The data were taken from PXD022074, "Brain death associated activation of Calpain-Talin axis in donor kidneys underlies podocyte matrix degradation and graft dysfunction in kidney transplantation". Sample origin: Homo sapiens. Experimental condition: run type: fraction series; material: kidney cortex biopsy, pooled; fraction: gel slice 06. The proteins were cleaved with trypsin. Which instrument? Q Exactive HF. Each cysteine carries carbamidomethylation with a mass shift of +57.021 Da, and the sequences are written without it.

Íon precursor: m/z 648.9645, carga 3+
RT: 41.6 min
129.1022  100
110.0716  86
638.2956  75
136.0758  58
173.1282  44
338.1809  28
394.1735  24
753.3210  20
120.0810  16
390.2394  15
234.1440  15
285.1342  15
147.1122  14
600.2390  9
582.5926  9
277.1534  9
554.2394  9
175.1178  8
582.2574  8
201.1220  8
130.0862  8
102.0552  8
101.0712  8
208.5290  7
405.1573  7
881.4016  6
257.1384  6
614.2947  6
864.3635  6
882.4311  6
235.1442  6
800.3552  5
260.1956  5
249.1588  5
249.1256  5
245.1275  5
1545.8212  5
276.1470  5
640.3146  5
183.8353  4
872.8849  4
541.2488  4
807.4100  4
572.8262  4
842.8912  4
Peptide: TVHFEADTYKDPFCSK 99%
Modifications: only the fixed ones; Chemical formula: C87H125N21O28S; Monoisotopic mass: 1943.8724 Da; Mass error: -0.4 ppm; Matched intensity: 82%; Source protein: Calmin (CLMN, Q96JQ2); Position in protein: 425-440; Taxon: Homo sapiens; Measured neutral mass: 1943.872 Da; Residues whose order the peaks leave open: T1-V2, F4-E5, A6-D7, T8-K10
Assigned peaks: 102.0552 [Imm-E], 110.0716 [Imm-H], 120.0810 [Imm-F], 129.1022 [y1-H2O+], 130.0862 [y1-NH3+], 136.0758 [Imm-Y], 147.1122 [y1+], 173.1282 [a2+], 201.1220 [b2+], 234.1440 [y2+], 245.1275 [PF internal], 257.1384 [HF-CO internal], 285.1342 [HF internal], 338.1809 [b3+], 394.1735 [y3+], 405.1573 [PFC internal], 541.2488 [y4+], 582.2574 [y14+++], 582.5926 [y14+++ M+1], 614.2947 [b5+], 638.2956 [y5+], 753.3210 [y6+], 800.3552 [b7+], 864.3635 [y14-NH3++], 872.8849 [y14++]